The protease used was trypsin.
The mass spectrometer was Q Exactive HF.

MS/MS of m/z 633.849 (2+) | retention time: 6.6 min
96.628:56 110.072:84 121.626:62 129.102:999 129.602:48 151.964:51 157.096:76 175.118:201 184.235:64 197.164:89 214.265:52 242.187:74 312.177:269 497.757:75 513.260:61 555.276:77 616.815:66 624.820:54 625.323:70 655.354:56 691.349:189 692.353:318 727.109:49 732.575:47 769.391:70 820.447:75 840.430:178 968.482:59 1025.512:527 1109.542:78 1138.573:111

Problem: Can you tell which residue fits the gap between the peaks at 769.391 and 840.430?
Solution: Taking the difference yields 71.039, in agreement with alanine (A), residue mass 71.037.

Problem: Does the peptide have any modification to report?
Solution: Nope.

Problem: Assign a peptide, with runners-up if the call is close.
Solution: {"KIGQANTLEHR": "secure"}

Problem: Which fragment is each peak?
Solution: {"110.072": "imm H", "175.118": "y1", "242.187": "b2", "312.177": "y2", "513.260": "y9^2", "655.354": "y5", "769.391": "y6", "840.430": "y7", "968.482": "y8", "1025.512": "y9"}

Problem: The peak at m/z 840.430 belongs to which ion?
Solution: m/z 840.430 is identified as y7, representing the last 7 residues (ANTLEHR), charge 1+.

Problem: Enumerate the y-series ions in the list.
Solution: y1, y2, y5, y6, y7, y8 and y9.

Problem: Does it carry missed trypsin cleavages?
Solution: After K1; 1 in total.

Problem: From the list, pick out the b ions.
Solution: b2.